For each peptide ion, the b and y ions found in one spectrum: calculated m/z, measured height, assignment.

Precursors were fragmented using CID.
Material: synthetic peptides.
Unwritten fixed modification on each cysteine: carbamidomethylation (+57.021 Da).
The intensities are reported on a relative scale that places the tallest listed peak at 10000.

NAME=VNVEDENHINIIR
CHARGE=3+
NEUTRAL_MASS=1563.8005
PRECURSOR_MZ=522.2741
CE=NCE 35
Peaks
676.352|10000 (y11++)
562.296|3413 (y9++)
626.818|2878 (y10++)
733.373|2303 (y12++)
214.119|1427 (b2+)
504.783|799 (y8++)
440.262|490 (y7++)
313.187|439 (b3+)
515.330|214 (y4+)
442.230|129 (b4+)
557.257|96 (b5+)
383.240|95 (y6++)
469.204|69 (b8++)
401.287|53 (y3+)
288.203|33 (y2+)
175.119|31 (y1+)
582.768|28 (b10++)
686.299|27 (b6+)
639.310|25 (b11++)
765.473|19 (y6+)
314.711|18 (y5++)
201.147|16 (y3++)
800.342|12 (b7+)
937.401|9 (b8+)
879.516|7 (y7+)
258.169|6 (y4++)
1164.528|4 (b10+)
1008.559|3 (y8+)
END

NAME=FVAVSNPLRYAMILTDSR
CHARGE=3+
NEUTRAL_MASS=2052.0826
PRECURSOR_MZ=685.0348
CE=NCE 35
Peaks
731.897|10000 (b13++)
838.963|8081 (b15++)
675.355|7344 (b12++)
609.835|5288 (b11++)
903.980|5195 (y16++)
478.226|5103 (y4+)
591.310|4631 (y5+)
788.439|4292 (b14++)
896.477|2421 (b16++)
669.864|2351 (y11++)
704.394|2332 (y6+)
835.434|2175 (y7+)
377.178|1992 (y3+)
574.317|1592 (b10++)
262.151|1433 (y2+)
818.927|1234 (y14++)
953.514|1123 (y17++)
868.462|956 (y15++)
618.325|953 (b6+)
906.471|676 (y8+)
613.322|611 (y10++)
718.390|585 (y12++)
775.411|580 (y13++)
1218.663|579 (b11+)
418.221|540 (y7++)
939.993|468 (b17++)
492.785|394 (b9++)
417.250|389 (b4+)
318.181|354 (b3+)
535.271|347 (y9++)
247.144|335 (b2+)
715.377|317 (b7+)
1349.703|307 (b12+)
1069.535|269 (y9+)
828.461|259 (b8+)
984.562|207 (b9+)
504.282|190 (b5+)
296.158|166 (y5++)
352.701|142 (y6++)
1147.626|84 (b10+)
1462.787|82 (b13+)
1225.636|17 (y10+)
1338.720|12 (y11+)
1575.872|6 (b14+)
1636.848|4 (y14+)
END

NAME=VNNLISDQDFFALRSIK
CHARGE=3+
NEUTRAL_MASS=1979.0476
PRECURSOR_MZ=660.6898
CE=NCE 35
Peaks
770.412|10000 (y13++)
713.870|6035 (y12++)
883.975|5249 (y15++)
884.447|5249 (b8+)
826.954|2361 (y14++)
940.997|1039 (y16++)
441.246|965 (b4+)
328.162|580 (b3+)
670.354|478 (y11++)
554.330|465 (b5+)
214.119|458 (b2+)
612.840|363 (y10++)
491.298|179 (y8++)
641.362|131 (b6+)
917.478|124 (b16++)
616.414|95 (y5+)
548.811|92 (y9++)
981.588|75 (y8+)
817.420|48 (b14++)
834.520|33 (y7+)
417.763|29 (y7++)
687.451|28 (y6+)
756.389|25 (b7+)
999.474|20 (b9+)
344.229|15 (y6++)
308.711|13 (y5++)
1224.674|12 (y10+)
503.330|11 (y4+)
347.229|11 (y3+)
1096.615|6 (y9+)
260.197|5 (y2+)
1426.733|3 (y12+)
252.169|3 (y4++)
1146.543|2 (b10+)
1364.648|1 (b12+)
END

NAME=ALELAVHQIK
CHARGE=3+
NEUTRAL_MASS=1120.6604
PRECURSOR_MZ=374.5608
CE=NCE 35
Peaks
469.277|10000 (y8++)
185.128|1199 (b2+)
404.756|729 (y7++)
525.819|652 (y9++)
348.214|168 (y6++)
314.171|133 (b3+)
525.314|93 (y4+)
695.420|91 (y6+)
312.695|72 (y5++)
624.383|46 (y5+)
388.255|31 (y3+)
147.113|29 (y1+)
263.161|27 (y4++)
427.255|23 (b4+)
498.292|22 (b5+)
260.197|18 (y2+)
431.743|6 (b8++)
488.285|5 (b9++)
808.504|5 (y7+)
862.478|3 (b8+)
597.361|1 (b6+)
734.420|1 (b7+)
END

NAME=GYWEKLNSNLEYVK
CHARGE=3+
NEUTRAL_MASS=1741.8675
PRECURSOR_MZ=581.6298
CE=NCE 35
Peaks
761.899|10000 (y12++)
668.859|1946 (y11++)
221.092|795 (b2+)
538.287|706 (y4+)
604.338|403 (y10++)
651.371|370 (y5+)
407.171|341 (b3+)
603.301|268 (b10++)
852.446|191 (y7+)
536.214|176 (b4+)
765.414|173 (y6+)
546.759|161 (b9++)
891.436|143 (b7+)
409.245|132 (y3+)
749.354|129 (b12++)
446.222|128 (b7++)
483.748|123 (y8++)
426.727|123 (y7++)
489.738|115 (b8++)
664.309|80 (b5+)
540.290|80 (y9++)
798.888|79 (b13++)
389.200|72 (b6++)
777.393|68 (b6+)
966.489|45 (y8+)
383.211|37 (y6++)
326.189|29 (y5++)
246.181|28 (y2+)
978.468|20 (b8+)
1092.511|18 (b9+)
843.430|17 (y13++)
205.126|14 (y3++)
1079.573|9 (y9+)
269.647|9 (y4++)
332.658|7 (b5++)
END

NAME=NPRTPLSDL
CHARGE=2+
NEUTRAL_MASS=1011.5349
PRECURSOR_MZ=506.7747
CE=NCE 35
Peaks
441.227|10000 (b8++)
449.753|4109 (y8++)
679.389|3442 (b6+)
766.421|2710 (b7+)
247.129|2478 (y2+)
469.252|2024 (b4+)
544.298|1802 (y5+)
334.161|1364 (y3+)
881.448|1242 (b8+)
383.714|1029 (b7++)
645.345|912 (y6+)
368.204|875 (b3+)
801.446|476 (y7+)
340.198|407 (b6++)
212.103|328 (b2+)
566.305|146 (b5+)
447.245|143 (y4+)
898.499|113 (y8+)
235.130|82 (b4++)
401.227|79 (y7++)
END

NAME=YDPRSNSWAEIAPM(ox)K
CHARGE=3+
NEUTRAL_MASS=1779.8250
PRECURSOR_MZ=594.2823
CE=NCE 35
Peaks
660.304|10000 (b11++)
751.875|9346 (y13++)
575.322|6821 (y5+)
462.238|6543 (y4+)
744.349|5493 (b13++)
704.365|5479 (y6+)
391.201|4722 (y3+)
775.402|4319 (y7+)
733.326|3875 (b6+)
539.241|3472 (b9++)
481.244|3379 (y8++)
695.823|3237 (b12++)
503.723|3164 (b8++)
603.762|2686 (b10++)
532.251|2306 (b4+)
279.098|1630 (b2+)
376.150|1366 (b3+)
388.205|1357 (y7++)
625.298|1126 (y11++)
809.388|1061 (y14++)
820.358|994 (b7+)
817.867|933 (b14++)
410.683|859 (b7++)
703.348|858 (y12++)
288.165|807 (y5++)
1006.438|775 (b8+)
524.760|731 (y9++)
1077.475|624 (b9+)
961.481|542 (y8+)
310.145|435 (b5++)
367.167|387 (b6++)
294.148|381 (y2+)
1206.517|278 (b10+)
266.629|234 (b4++)
1048.513|86 (y9+)
196.104|32 (y3++)
END

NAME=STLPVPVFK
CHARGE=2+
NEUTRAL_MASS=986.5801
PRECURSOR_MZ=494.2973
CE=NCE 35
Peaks
686.424|10000 (y6+)
400.257|4897 (y7++)
799.508|1203 (y7+)
302.171|840 (b3+)
343.715|777 (y6++)
189.087|440 (b2+)
399.224|268 (b4+)
294.181|212 (y2+)
589.371|115 (y5+)
841.482|102 (b8+)
450.781|65 (y8++)
694.413|50 (b7+)
393.250|41 (y3+)
490.302|41 (y4+)
147.113|39 (y1+)
295.189|39 (y5++)
595.345|9 (b6+)
498.292|6 (b5+)
900.555|1 (y8+)
END

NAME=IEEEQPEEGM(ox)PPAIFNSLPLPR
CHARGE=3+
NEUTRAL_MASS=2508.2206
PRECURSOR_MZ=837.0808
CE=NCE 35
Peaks
661.385|10000 (y12++)
940.982|9966 (y17++)
1188.473|4954 (b10+)
827.935|4521 (y15++)
482.309|4036 (y4+)
629.278|3806 (b5+)
763.413|3049 (y14++)
943.536|2323 (y8+)
796.468|1782 (y7+)
984.416|1533 (b8+)
1056.620|1387 (y9+)
1134.054|1113 (y20++)
682.425|1027 (y6+)
595.393|913 (y5+)
726.330|692 (b6+)
1321.763|618 (y12+)
1005.012|597 (y18++)
1069.533|588 (y19++)
501.219|555 (b4+)
734.903|537 (y13++)
855.373|524 (b7+)
1198.576|523 (y21++)
1127.657|456 (y10+)
385.256|441 (y3+)
1453.615|428 (b13+)
1041.437|350 (b9+)
272.172|343 (y2+)
472.272|331 (y8++)
1224.710|330 (y11+)
892.456|317 (y16++)
243.134|305 (b2+)
372.177|234 (b3+)
1285.525|233 (b11+)
298.200|173 (y5++)
564.332|160 (y10++)
1566.699|140 (b14+)
1713.768|76 (b15+)
END

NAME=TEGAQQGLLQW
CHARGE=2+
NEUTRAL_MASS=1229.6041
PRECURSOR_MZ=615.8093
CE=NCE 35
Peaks
1026.521|10000 (b10+)
898.463|5415 (b9+)
446.240|4644 (y3+)
785.379|4539 (b8+)
205.097|4280 (y1+)
333.156|3540 (y2+)
744.404|2252 (y6+)
487.215|1926 (b5+)
559.324|1881 (y4+)
872.462|782 (y7+)
359.156|539 (b4+)
672.295|491 (b7+)
288.119|289 (b3+)
231.098|197 (b2+)
943.500|165 (y8+)
1000.521|73 (y9+)
615.273|19 (b6+)
616.345|17 (y5+)
END

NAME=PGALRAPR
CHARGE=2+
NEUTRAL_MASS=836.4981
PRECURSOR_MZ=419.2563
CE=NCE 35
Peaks
175.119|10000 (y1+)
343.209|8618 (y3+)
370.730|7627 (y7++)
495.304|6250 (b5+)
663.394|5757 (b7+)
272.172|5747 (y2+)
226.119|5498 (b3+)
342.219|4927 (y6++)
155.081|4800 (b2+)
339.203|4470 (b4+)
566.341|3152 (b6+)
306.701|2715 (y5++)
499.310|2440 (y4+)
332.200|1602 (b7++)
683.431|1530 (y6+)
740.453|1426 (y7+)
250.159|1271 (y4++)
283.674|1270 (b6++)
612.394|1077 (y5+)
248.156|468 (b5++)
END

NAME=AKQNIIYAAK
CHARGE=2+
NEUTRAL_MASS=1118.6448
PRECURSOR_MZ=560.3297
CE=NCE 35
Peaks
920.520|10000 (y8+)
792.461|4351 (y7+)
452.250|3176 (y4+)
524.811|2306 (y9++)
200.139|1702 (b2+)
973.547|1377 (b9+)
902.509|1278 (b8+)
668.409|1190 (b6+)
678.419|1052 (y6+)
328.198|1004 (b3+)
831.472|795 (b7+)
289.187|794 (y3+)
565.334|759 (y5+)
218.150|438 (y2+)
460.764|214 (y8++)
442.241|170 (b4+)
555.325|137 (b5+)
487.277|46 (b9++)
278.166|31 (b5++)
339.713|19 (y6++)
1048.615|14 (y9+)
283.171|13 (y5++)
396.734|5 (y7++)
END

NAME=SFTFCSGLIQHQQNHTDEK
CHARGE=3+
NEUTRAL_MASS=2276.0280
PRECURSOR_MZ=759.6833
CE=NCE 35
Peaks
1021.971|10000 (y17++)
971.447|6562 (y16++)
897.913|6318 (y15++)
1001.447|3967 (b17++)
817.898|3438 (y14++)
774.382|1376 (y13++)
689.329|934 (y11++)
1013.476|768 (b9+)
276.155|577 (y2+)
336.155|555 (b3+)
743.332|521 (y6+)
745.871|518 (y12++)
568.758|514 (y9++)
629.289|329 (y5+)
235.108|314 (b2+)
893.410|237 (b15++)
900.392|237 (b8+)
500.228|192 (y8++)
1065.969|173 (b18++)
391.182|159 (y3+)
632.787|147 (y10++)
492.230|123 (y4+)
639.800|119 (b11++)
999.449|118 (y8+)
1136.508|118 (y9+)
824.880|117 (b14++)
1141.535|113 (b10+)
643.254|106 (b5+)
871.390|101 (y7+)
483.224|91 (b4+)
943.934|83 (b16++)
372.170|72 (y6++)
1264.567|50 (y10+)
436.199|43 (y7++)
1095.505|39 (y18++)
1278.594|27 (b11+)
315.148|18 (y5++)
1406.652|6 (b12+)
END

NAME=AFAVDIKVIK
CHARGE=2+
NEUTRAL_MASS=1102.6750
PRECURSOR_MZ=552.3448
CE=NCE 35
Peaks
443.292|10000 (y8++)
885.577|7300 (y8+)
715.471|7271 (y6+)
814.540|5063 (y7+)
290.150|3540 (b3+)
516.826|3044 (y9++)
219.113|2915 (b2+)
600.444|2357 (y5+)
957.577|1815 (b9+)
844.493|1459 (b8+)
487.360|1039 (y4+)
359.265|951 (y3+)
407.773|890 (y7++)
504.245|885 (b5+)
617.329|656 (b6+)
389.218|622 (b4+)
260.197|436 (y2+)
745.424|306 (b7+)
358.239|245 (y6++)
300.726|52 (y5++)
373.216|18 (b7++)
479.292|17 (b9++)
422.750|16 (b8++)
1032.645|13 (y9+)
END